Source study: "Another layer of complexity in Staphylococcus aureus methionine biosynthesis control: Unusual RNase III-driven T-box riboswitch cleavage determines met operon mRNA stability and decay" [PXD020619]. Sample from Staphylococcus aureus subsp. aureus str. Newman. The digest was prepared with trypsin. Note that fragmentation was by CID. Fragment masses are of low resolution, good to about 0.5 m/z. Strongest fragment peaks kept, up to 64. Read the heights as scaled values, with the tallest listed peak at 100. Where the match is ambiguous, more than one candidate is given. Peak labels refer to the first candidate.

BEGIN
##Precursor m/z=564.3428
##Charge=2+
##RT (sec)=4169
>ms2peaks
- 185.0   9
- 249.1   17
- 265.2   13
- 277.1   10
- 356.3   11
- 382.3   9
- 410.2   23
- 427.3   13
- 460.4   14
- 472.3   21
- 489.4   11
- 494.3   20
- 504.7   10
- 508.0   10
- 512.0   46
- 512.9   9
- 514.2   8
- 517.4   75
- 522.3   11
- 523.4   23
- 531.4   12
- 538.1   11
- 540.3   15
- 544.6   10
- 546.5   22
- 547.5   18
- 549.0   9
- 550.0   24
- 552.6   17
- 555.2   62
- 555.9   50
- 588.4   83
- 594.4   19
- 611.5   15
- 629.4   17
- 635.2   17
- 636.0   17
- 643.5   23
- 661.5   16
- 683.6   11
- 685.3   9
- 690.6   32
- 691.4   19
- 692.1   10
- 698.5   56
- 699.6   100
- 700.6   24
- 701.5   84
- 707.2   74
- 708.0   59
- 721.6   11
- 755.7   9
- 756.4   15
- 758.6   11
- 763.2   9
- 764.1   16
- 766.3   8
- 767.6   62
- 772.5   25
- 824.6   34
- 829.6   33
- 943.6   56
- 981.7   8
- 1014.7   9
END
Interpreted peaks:
y4 460.4
y5 517.4
y6 588.4
y7 701.5
y8 772.5
y9 829.6
y10 943.6
y10²⁺ 472.3
y11 1014.7
y11²⁺ 508.0
b4 356.3
b5 427.3
b6 540.3
b7 611.5
b11 981.7
b5-NH3 410.2
b6-H2O 522.3
b6-NH3 523.4
b7-NH3 594.4
precursor-H2O²⁺ 555.2
Hits:
* LANGALAGSILK (99%)
Modified residues: none; Molecular formula: C50H90N14O15; Error: +0.0 ppm; Matched intensity: 38%; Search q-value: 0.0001; Protein: N-acetylglucosamine-6-phosphate deacetylase (nagA, A0A0H3K7G5); Order not fixed by the main ion series: S9-L11